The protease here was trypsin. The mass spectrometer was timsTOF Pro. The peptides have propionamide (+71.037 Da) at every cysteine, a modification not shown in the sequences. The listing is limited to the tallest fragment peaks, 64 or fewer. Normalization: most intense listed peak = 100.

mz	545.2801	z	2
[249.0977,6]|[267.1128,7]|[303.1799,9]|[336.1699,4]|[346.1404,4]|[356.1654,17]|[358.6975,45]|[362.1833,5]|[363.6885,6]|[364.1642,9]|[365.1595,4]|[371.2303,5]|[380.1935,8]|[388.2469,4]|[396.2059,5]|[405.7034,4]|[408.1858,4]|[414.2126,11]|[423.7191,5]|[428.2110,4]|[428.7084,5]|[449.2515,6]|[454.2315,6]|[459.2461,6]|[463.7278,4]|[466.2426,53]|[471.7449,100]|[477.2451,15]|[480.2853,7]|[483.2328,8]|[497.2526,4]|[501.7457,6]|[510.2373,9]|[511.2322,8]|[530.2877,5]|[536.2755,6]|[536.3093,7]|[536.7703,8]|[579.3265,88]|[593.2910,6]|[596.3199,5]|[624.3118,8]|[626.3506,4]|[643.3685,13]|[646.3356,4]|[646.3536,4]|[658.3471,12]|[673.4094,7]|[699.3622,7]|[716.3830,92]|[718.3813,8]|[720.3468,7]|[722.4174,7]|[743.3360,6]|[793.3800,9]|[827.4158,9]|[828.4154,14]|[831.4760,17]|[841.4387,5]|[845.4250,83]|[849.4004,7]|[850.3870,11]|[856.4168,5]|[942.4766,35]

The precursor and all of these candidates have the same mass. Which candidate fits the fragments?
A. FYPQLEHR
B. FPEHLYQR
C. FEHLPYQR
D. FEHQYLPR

B (FPEHLYQR). Matches among the b and y ions: 3 for A, 10 for B, 5 for C and 2 for D.

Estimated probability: 0.99
Labelled peaks:
y2	303.1799
b3-H2O	356.1654
y5^2+	358.6975
EHL-H2O internal	362.1833
PEH internal	364.1642
EHL internal	380.1935
y6-H2O^2+	414.2126
y3	466.2426
y7^2+	471.7449
PEHL internal	477.2451
a4	483.2328
b4	511.2322
p-H2O^2+	536.2755
p-NH3^2+	536.7703
y4	579.3265
a5	596.3199
b5	624.3118
y5-NH3	699.3622
y5	716.3830
y6-H2O	827.4158
y6-NH3	828.4154
y6	845.4250
y7	942.4766